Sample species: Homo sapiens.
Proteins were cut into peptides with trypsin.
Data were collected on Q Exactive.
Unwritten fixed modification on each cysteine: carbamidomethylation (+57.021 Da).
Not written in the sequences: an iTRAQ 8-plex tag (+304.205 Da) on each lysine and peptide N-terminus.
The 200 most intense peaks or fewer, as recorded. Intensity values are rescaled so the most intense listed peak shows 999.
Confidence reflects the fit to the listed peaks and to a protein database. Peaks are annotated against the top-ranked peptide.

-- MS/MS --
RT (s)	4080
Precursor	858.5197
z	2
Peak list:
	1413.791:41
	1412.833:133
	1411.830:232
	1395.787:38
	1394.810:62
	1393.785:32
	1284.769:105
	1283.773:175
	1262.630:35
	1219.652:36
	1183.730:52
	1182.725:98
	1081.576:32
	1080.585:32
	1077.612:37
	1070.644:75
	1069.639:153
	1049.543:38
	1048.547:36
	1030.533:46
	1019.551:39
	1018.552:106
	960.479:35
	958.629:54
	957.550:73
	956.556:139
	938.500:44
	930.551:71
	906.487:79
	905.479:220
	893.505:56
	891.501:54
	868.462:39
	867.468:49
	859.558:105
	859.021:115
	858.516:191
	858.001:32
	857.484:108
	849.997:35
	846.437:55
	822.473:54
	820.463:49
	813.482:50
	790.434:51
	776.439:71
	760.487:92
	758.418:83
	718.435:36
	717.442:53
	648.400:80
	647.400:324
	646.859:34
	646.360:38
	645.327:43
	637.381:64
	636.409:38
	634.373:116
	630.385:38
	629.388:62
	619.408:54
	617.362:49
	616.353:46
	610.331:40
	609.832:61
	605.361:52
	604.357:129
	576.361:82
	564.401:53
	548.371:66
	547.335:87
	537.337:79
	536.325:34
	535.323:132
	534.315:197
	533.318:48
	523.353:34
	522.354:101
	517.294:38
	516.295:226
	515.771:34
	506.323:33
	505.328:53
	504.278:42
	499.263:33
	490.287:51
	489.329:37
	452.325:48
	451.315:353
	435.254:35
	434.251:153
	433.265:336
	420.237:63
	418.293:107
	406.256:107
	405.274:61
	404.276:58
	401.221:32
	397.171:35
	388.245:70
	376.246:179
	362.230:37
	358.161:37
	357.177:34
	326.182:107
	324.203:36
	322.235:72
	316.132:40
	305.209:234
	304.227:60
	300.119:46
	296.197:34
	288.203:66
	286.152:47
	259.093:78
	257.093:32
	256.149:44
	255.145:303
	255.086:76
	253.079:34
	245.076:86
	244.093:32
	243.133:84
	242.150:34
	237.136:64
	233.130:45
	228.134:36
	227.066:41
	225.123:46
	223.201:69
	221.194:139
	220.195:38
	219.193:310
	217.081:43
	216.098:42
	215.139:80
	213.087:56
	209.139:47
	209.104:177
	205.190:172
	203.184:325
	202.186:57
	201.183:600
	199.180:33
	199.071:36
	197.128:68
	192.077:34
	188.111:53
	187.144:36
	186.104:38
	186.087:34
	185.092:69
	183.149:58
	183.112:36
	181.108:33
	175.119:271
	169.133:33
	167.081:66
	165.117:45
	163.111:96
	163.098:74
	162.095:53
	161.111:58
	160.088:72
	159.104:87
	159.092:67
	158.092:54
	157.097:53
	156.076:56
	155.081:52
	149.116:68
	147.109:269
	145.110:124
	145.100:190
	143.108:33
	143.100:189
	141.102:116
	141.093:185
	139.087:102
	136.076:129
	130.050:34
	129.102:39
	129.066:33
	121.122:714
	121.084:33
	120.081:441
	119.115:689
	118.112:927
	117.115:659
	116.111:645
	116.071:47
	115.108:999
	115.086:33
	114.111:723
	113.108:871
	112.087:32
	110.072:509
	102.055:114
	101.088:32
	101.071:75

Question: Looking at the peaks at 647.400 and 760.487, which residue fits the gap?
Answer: The gap comes to 113.087. The residue that fits is leucine or isoleucine (L/I), residue mass 113.084.

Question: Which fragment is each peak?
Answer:
| m/z | ion |
|---|---|
| 175.119 | y1 |
| 516.295 | y4 |
| 645.327 | y5 |
| 758.418 | y6 |
| 956.556 | y8 |
| 1069.639 | y9 |
| 1182.725 | y10 |
| 1283.773 | y11 |
| 433.265 | b1 |
| 534.315 | b2 |
| 647.400 | b3 |
| 760.487 | b4 |
| 958.629 | b6 |
| 158.092 | y1-NH3 |
| 286.152 | y2-NH3 |
| 499.263 | y4-NH3 |
| 420.237 | y7-H2O 2+ |
| 629.388 | b3-H2O |
| 405.274 | a1 |
| 506.323 | a2 |
| 619.408 | a3 |
| 849.997 | precursor-NH3 2+ |
| 357.177 | int(LEN) |
| 101.071 | Imm-Q |
| 102.055 | Imm-E |
| 112.087 | Imm-R-NH3 |
| 113.108 | reporter ion |
| 114.111 | reporter ion |
| 115.108 | reporter ion |
| 116.111 | reporter ion |
| 117.115 | reporter ion |
| 118.112 | reporter ion |
| 119.115 | reporter ion |
| 121.122 | reporter ion |
| 517.294 | y4 13C |
| 535.323 | b2 13C |
| 536.325 | b2 13C2 |
| 648.400 | b3 13C |
| 1070.644 | y9 13C |
| 1183.730 | y10 13C |
| 1284.769 | y11 13C |

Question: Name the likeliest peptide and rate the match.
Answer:
* QTIIVVLENVQR (confidence 99%)

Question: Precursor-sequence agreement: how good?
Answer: From the calculated m/z, 858.5197, an error of 0.0 ppm follows.